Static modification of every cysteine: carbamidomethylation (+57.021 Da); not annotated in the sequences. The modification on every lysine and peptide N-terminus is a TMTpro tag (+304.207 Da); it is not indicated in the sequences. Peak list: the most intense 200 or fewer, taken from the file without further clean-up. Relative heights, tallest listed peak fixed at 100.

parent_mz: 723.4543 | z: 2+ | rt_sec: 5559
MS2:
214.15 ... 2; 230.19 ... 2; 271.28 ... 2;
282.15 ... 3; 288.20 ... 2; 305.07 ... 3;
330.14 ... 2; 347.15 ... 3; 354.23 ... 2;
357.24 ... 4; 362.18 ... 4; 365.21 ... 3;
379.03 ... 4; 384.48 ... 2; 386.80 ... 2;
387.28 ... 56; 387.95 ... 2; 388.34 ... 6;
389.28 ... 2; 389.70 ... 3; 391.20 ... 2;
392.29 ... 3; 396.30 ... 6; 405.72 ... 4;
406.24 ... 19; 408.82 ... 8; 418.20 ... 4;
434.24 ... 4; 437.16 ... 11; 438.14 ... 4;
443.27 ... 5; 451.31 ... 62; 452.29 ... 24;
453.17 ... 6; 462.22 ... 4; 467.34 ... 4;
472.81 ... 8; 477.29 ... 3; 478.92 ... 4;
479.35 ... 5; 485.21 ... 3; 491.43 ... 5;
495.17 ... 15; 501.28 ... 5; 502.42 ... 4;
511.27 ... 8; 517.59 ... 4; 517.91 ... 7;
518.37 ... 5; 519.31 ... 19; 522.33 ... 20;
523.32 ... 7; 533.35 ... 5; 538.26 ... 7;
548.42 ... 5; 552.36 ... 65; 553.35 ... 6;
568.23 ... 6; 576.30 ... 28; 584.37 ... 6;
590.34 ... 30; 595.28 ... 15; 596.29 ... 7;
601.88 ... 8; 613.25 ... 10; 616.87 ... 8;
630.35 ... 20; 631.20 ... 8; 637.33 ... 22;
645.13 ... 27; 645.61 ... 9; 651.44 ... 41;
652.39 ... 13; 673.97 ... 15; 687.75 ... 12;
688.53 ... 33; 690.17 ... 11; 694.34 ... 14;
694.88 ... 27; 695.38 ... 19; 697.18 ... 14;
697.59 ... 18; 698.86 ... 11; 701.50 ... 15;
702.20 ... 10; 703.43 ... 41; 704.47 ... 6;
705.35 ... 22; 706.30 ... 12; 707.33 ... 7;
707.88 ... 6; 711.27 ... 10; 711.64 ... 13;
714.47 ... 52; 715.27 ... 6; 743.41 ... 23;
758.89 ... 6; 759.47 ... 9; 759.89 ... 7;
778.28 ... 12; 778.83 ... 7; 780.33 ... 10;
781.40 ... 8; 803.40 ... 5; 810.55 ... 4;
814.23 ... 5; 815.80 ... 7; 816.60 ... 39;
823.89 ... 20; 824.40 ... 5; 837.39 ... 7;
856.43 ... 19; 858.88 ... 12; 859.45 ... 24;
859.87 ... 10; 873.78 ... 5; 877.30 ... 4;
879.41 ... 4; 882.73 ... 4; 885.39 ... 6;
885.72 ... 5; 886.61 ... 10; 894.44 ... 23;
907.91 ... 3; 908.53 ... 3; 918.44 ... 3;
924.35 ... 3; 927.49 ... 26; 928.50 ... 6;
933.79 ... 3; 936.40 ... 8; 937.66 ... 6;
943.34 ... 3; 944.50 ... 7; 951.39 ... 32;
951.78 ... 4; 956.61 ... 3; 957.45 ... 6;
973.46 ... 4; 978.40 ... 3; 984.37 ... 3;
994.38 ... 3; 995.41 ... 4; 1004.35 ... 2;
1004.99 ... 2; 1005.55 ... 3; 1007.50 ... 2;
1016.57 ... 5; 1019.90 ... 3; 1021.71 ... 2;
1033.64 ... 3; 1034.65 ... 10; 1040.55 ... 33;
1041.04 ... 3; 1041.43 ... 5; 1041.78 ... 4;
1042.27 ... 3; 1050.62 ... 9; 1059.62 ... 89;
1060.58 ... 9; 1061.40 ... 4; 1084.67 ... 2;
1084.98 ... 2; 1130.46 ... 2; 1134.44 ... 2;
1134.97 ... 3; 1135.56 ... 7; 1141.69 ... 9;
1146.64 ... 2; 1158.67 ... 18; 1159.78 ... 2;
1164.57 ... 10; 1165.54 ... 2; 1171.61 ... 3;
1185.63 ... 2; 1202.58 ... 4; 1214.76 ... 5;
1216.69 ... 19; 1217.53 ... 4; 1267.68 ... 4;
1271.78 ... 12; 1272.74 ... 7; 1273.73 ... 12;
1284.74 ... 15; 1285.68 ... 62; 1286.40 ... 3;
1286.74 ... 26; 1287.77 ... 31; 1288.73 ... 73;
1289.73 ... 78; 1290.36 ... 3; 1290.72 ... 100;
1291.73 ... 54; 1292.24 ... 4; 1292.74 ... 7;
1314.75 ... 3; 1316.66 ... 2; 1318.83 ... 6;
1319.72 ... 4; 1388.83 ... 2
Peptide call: TLALLGADVLR
Probability correct: 0.99
Modifications: only the fixed ones
Elemental formula: C59[13C]7H117N15[15N]2O18
Precursor error: +0.2 ppm
Intensity explained: 24%
Bond coverage: 9 of 10
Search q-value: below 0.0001
Precursor neutral mass: 1444.894 Da
Order taken from the database: G6-A7
Assigned peaks: 288.20: y2, 387.28: y3, 406.24: b1, 485.21: y4-NH3, 501.28: b2-H2O, 519.31: b2, 590.34: b3, 613.25: y6-NH3, 630.35: y6, 631.20: y6 isotope, 703.43: b4, 704.47: b4 isotope, 714.47: precursor-H2O++, 743.41: y7, 816.60: b5, 856.43: y8, 927.49: y9, 928.50: y9 isotope, 944.50: b7, 1040.55: y10, 1059.62: b8, 1060.58: b8 isotope, 1158.67: b9, 1159.78: b9 isotope, 1271.78: b10, 1272.74: b10 isotope

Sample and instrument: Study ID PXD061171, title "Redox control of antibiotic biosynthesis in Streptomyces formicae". Taxonomy: Streptomyces formicae. Biomass from SFM agar (5 days, cellophane) lysed in SDS, chloroform/methanol precipitation, trypsin digestion in SDC, TMT16plex labelling, pooled, high-pH reversed-phase fractionation, LC-MS/MS on Orbitrap Eclipse. Recorded for this sample: material: whole-cell biomass; medium: SFM agar; time: 5 days growth. Proteins were subjected to digestion with trypsin. Precursors were fragmented using CID; instrument: Orbitrap Eclipse. Expect fragment mass errors of up to 0.5 m/z.